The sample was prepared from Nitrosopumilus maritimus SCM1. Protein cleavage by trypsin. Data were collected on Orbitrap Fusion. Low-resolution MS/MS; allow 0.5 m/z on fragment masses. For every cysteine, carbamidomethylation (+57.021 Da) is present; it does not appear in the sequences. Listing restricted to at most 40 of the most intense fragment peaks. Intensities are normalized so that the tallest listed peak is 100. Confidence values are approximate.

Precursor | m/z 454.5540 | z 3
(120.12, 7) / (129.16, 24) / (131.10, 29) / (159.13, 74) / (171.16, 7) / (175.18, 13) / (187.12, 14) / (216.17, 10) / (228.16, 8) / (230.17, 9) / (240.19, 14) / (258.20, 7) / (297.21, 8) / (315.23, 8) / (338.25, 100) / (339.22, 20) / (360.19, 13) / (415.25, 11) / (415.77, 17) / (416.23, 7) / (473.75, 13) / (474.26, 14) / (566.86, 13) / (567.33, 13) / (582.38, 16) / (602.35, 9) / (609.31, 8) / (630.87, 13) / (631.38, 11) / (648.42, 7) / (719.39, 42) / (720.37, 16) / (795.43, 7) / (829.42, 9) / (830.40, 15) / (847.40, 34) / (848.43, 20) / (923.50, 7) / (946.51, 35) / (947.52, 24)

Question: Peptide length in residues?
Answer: 12 residues.

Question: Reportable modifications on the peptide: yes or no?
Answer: Modifications to report: none.

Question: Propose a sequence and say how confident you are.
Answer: TGASVVQHEDYR
Chance of being right: 99%
Runners-up: none

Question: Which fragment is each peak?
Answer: 131.10: a_2, 159.13: b_2, 175.18: y_1, 230.17: b_3, 258.20: b_6(2+), 338.25: y_2, 360.19: y_5(2+), 473.75: y_7(2+), 566.86: y_9(2+), 582.38: y_4, 602.35: y_10(2+), 630.87: y_11(2+), 719.39: y_5, 720.37: y_5+i, 829.42: y_6-18, 830.40: y_6-17, 847.40: y_6, 848.43: y_6+i, 946.51: y_7, 947.52: y_7+i